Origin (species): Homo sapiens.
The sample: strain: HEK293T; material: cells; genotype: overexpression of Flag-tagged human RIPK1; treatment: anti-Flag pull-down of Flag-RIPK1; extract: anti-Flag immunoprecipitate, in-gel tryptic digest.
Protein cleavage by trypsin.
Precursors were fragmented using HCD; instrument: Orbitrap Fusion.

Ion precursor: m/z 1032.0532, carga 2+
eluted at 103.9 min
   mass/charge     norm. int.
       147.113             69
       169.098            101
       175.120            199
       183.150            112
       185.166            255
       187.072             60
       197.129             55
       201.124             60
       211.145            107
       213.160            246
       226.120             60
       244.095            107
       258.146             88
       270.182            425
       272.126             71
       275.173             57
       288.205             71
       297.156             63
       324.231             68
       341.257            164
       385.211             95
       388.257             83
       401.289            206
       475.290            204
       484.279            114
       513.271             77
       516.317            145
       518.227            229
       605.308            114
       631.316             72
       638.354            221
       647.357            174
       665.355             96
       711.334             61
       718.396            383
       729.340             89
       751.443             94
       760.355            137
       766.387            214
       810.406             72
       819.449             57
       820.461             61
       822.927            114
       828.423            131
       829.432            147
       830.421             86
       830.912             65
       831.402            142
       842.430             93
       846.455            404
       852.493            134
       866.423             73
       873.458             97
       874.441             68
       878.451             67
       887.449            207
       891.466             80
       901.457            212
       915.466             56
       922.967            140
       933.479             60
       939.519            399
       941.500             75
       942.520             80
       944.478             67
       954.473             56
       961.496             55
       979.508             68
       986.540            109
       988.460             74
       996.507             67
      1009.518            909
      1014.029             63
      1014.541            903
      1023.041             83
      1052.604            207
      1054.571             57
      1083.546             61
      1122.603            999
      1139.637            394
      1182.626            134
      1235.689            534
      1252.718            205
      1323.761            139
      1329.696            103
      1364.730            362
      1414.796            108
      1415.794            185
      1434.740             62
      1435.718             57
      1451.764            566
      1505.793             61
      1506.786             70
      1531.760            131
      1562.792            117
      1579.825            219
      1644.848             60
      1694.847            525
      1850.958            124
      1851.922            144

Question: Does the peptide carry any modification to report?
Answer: No, none.

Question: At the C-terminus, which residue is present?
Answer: That is arginine (R).

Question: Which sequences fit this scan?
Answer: {"VLGVDQSEILYQAMDIIR": "high"}

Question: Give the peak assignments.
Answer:
y1: 175.120
a2: 185.166
b2: 213.160
int(DQ): 244.095
b3: 270.182
int(GVD): 272.126
y2: 288.205
int(LGVD): 385.211
y3: 401.289
b5: 484.279
y4: 516.317
y5: 647.357
y6: 718.396
b8-H2O: 810.406
y7-NH3: 829.432
y7: 846.455
b9: 941.500
y8: 1009.518
prec-H2O 2+: 1023.041
y9: 1122.603
y10: 1235.689
y11: 1364.730
y12-NH3: 1434.740
y12: 1451.764
y13-NH3: 1562.792
y13: 1579.825
y14: 1694.847

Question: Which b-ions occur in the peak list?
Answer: b2, b3, b5 and b9.